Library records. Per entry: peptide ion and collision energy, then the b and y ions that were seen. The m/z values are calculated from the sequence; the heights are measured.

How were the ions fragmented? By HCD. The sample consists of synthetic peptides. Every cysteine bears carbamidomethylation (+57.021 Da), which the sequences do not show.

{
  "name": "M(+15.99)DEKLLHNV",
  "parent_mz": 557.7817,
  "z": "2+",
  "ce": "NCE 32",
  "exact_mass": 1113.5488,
  "moz": [118.086, 232.129, 263.070, 369.188, 392.112, 426.751, 442.221, 482.272, 484.264, 499.242, 520.207, 595.356, 633.291, 723.451, 746.375, 852.494, 883.434, 967.521],
  "int": [14, 82, 73, 90, 45, 16, 91, 35, 8, 100, 11, 37, 31, 40, 68, 28, 45, 19],
  "label": ["y1", "y2", "b2", "y3", "b3", "y7++", "b7++", "y4", "y8++", "b8++", "b4", "y5", "b5", "y6", "b6", "y7", "b7", "y8"]
}

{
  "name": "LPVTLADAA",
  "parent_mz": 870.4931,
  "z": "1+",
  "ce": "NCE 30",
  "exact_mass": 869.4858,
  "moz": [211.144, 310.213, 411.260, 524.344, 561.288, 595.381, 710.408, 781.445],
  "int": [49, 39, 100, 30, 13, 26, 45, 15],
  "label": ["b2", "b3", "b4", "b5", "y6", "b6", "b7", "b8"]
}

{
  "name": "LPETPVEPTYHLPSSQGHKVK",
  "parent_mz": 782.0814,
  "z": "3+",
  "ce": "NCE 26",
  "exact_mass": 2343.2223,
  "moz": [147.113, 211.144, 340.187, 441.234, 484.270, 540.812, 632.814, 689.356, 766.398, 789.923, 854.444, 952.505, 967.532, 1003.029, 1067.550, 1080.616, 1116.076, 1127.562],
  "int": [4, 13, 6, 20, 4, 6, 41, 22, 6, 24, 4, 100, 59, 24, 19, 9, 11, 9],
  "label": ["y1", "b2", "b3", "b4", "y9++", "y10++", "b11++", "b12++", "b7", "y14++", "y15++", "y17++", "y9", "y18++", "y19++", "y10", "y20++", "b10"]
}

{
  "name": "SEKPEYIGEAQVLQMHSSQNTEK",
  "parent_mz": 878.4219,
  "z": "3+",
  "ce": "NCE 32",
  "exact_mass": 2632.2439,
  "moz": [147.113, 173.092, 217.082, 276.155, 286.140, 345.177, 377.203, 424.213, 442.230, 465.717, 491.246, 517.245, 531.238, 552.764, 571.272, 595.267, 616.793, 619.305, 651.809, 666.328, 701.343, 706.337, 734.336, 765.372, 793.369, 800.891, 847.420, 865.412, 893.923, 904.441, 930.428, 950.465, 964.465, 1007.981, 1031.997, 1033.484, 1061.468, 1096.518, 1104.521, 1129.031, 1145.044, 1189.527, 1232.579, 1302.611, 1331.648, 1401.679, 1444.732, 1529.738, 1600.775, 1786.839],
  "int": [28, 5, 23, 15, 3, 11, 17, 6, 10, 22, 21, 10, 12, 6, 11, 3, 11, 18, 17, 7, 9, 50, 18, 6, 86, 16, 30, 7, 44, 12, 100, 33, 4, 4, 28, 15, 73, 9, 19, 4, 83, 53, 20, 65, 9, 30, 4, 14, 14, 24],
  "label": ["y1", "b3++", "b2", "y2", "b5++", "b3", "y3", "b7++", "b4", "y8++", "y4", "b9++", "y9++", "b10++", "b5", "y10++", "b11++", "y5", "y11++", "b12++", "y12++", "y6", "b6", "y13++", "y7", "y14++", "b7", "y15++", "y16++", "b8", "y8", "y17++", "b17++", "b18++", "y18++", "b9", "y9", "y19++", "b10", "b20++", "y20++", "y10", "b11", "y11", "b12", "y12", "b13", "y13", "y14", "y16"]
}

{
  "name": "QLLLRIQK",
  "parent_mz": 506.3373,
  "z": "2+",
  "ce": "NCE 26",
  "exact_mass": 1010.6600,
  "moz": [147.113, 242.150, 275.171, 355.234, 385.766, 388.255, 433.285, 442.308, 544.357, 624.419, 657.441, 737.503, 770.525, 865.562, 883.609],
  "int": [21, 34, 5, 14, 10, 5, 27, 11, 17, 6, 38, 8, 100, 18, 12],
  "label": ["y1", "b2", "y2", "b3", "y6++", "y3", "b7++", "y7++", "y4", "b5", "y5", "b6", "y6", "b7", "y7"]
}